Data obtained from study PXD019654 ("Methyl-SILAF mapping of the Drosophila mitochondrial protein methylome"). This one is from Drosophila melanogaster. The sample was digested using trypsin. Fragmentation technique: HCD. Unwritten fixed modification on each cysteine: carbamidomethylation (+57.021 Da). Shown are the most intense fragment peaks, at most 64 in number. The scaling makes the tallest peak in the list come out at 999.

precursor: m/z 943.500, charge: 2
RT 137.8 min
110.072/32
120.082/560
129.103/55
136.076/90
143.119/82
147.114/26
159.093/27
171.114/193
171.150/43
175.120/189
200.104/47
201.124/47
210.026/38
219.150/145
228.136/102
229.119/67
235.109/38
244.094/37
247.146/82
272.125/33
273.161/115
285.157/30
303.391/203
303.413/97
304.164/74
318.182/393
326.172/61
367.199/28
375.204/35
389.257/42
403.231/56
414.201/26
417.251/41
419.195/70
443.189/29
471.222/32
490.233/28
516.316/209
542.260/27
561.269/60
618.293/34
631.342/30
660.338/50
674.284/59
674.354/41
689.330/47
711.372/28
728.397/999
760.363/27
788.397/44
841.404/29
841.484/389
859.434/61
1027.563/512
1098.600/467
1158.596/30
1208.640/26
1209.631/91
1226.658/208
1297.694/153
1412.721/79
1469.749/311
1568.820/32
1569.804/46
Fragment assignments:
175.120: y1 +R
304.164: y2 +E
403.231: y3 +V
516.316: y4 +L
631.342: y5 +D
728.397: y6 +P
841.484: y7 +I
1027.563: y8 +W
1098.600: y9 +A
1226.658: y10 +Q
1297.694: y11 +A
1412.721: y12 +D
1469.749: y13 +G
1568.820: y14 +V
171.114: b2 +AV
318.182: b3 +F
417.251: b4 +V
660.338: b7 +GDA
788.397: b8 +Q
859.434: b9 +A
1158.596: b11 +WI
711.372: y6-NH3
1208.640: y10-H2O
1209.631: y10-NH3
143.119: a2
389.257: a4
200.104: int(AQ)
201.124: int(DL-CO)
219.150: int(VF-CO)
229.119: int(DL)
244.094: int(GDA)
247.146: int(VF)
272.125: int(VGD)
326.172: int(IPD)
419.195: int(FVGD)
120.082: Imm-F
159.093: Imm-W
Peptide call: AVFVGDAQAWIPDLVER
Probability correct: 99%
Competing matches: nothing close
PTMs: none
Elemental formula: C87H132N22O25
Theoretical neutral mass: 1884.9734 Da
Share of listed intensity explained: 81%
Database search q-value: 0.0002
Cleavage: one end was not made by the enzyme
Order taken from the database: A1-V2